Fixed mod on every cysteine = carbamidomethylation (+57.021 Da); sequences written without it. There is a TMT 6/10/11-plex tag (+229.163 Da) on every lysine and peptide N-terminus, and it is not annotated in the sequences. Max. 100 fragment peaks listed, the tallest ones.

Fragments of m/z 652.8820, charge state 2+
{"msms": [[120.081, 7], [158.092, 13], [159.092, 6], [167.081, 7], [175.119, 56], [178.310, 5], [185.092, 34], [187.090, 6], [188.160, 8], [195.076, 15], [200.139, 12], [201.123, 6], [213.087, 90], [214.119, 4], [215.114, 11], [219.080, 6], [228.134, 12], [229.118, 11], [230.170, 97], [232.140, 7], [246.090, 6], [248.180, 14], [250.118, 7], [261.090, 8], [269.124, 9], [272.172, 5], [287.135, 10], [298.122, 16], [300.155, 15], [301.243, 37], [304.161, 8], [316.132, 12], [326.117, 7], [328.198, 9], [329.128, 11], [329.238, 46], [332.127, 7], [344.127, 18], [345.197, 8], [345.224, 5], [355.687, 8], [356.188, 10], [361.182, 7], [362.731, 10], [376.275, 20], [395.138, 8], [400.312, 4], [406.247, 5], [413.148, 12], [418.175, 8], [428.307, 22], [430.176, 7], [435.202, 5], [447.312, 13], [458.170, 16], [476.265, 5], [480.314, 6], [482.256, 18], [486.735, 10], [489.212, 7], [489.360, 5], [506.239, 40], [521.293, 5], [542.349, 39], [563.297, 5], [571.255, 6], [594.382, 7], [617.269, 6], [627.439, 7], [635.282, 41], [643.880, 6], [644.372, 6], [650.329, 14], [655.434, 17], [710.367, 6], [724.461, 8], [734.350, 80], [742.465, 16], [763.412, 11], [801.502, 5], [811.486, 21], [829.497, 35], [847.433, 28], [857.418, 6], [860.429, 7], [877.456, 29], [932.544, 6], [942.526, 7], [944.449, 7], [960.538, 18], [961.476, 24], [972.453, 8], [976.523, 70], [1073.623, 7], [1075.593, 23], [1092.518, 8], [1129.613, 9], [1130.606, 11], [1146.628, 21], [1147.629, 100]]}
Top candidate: VVNISSMLGR, probability 99%
PTMs: only the fixed ones
Monoisotopic mass: 1303.7485 Da
Precursor error: +0.7 ppm
Matched intensity: 39%
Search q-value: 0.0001
Protein: D-beta-hydroxybutyrate dehydrogenase, mitochondrial (Bdh1, Q80XN0)
Peak labels: 158.092 -> y1-NH3+; 175.119 -> y1+; 215.114 -> y2-NH3+; 230.170 -> cleaved tag; 232.140 -> y2+; 301.243 -> a1+; 328.198 -> y3-NH3+; 329.238 -> b1+; 345.224 -> y3+; 400.312 -> a2+; 428.307 -> b2+; 476.265 -> y4+; 542.349 -> b3+; 563.297 -> y5+; 627.439 -> a4+; 643.880 -> parent-H2O++; 644.372 -> parent-NH3++; 650.329 -> y6+; 655.434 -> b4+; 724.461 -> b5-H2O+; 742.465 -> b5+; 763.412 -> y7+; 801.502 -> a6+; 811.486 -> b6-H2O+; 829.497 -> b6+; 860.429 -> y8-NH3+; 877.456 -> y8+; 932.544 -> a7+; 942.526 -> b7-H2O+; 960.538 -> b7+; 976.523 -> y9+; 1073.623 -> b8+

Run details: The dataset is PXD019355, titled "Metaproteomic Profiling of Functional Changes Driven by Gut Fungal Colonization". Species sampled: Mus musculus. Experimental condition: material: jejunal tissue. The protease here was trypsin. Acquisition: HCD on Orbitrap Fusion Lumos.